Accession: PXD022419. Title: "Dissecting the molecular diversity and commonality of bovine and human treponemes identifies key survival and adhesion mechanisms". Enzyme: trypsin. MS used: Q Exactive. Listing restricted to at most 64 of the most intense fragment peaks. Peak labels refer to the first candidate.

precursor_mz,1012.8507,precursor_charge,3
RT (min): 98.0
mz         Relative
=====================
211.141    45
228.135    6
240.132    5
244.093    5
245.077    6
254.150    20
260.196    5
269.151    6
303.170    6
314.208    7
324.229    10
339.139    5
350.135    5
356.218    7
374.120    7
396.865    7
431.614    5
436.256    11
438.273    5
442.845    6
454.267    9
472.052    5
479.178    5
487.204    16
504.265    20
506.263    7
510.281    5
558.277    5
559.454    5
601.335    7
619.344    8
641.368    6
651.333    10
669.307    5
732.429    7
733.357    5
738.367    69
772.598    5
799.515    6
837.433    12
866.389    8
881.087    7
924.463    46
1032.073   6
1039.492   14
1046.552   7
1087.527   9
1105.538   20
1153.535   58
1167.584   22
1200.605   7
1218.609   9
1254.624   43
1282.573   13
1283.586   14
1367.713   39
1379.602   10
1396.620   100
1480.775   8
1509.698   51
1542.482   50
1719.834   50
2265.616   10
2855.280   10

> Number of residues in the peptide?
Peptide length = 27 residues.

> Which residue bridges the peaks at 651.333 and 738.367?
The gap comes to 87.034. The residue that fits is serine (S), residue mass 87.032.

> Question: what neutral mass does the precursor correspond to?
3035.530 Da, obtained as 3 × (m/z − 1.00728).

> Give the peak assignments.
int. IN at 228.135, int. NE at 244.093, int. ED at 245.077, b3-H2O at 254.150, y2 at 260.196, int. SLL at 314.208, int. PII at 324.229, int. SFD at 350.135, int. LLE at 356.218, int. EED at 374.120, int. PIIN at 438.273, int. SFDE at 479.178, int. LEED at 487.204, y4 at 504.265, b5 at 506.263, b6-H2O at 601.335, b6 at 619.344, y5 at 651.333, b7 at 732.429, y6 at 738.367, y7 at 837.433, y8 at 924.463, y9 at 1039.492, b10-H2O at 1087.527, b10 at 1105.538, y10 at 1153.535, b11-H2O at 1200.605, b11 at 1218.609, y11 at 1282.573, y11 13C at 1283.586, y12-NH3 at 1379.602, y12 at 1396.620, y13 at 1509.698, y15 at 1719.834

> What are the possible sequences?
GTLFSLLEEDIVPIINENDSVSFDEIK
Assignment confidence: 99%
Other contenders: nothing close

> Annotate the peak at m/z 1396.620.
m/z 1396.620 is y12: the last 12 residues (NENDSVSFDEIK), charge 1+.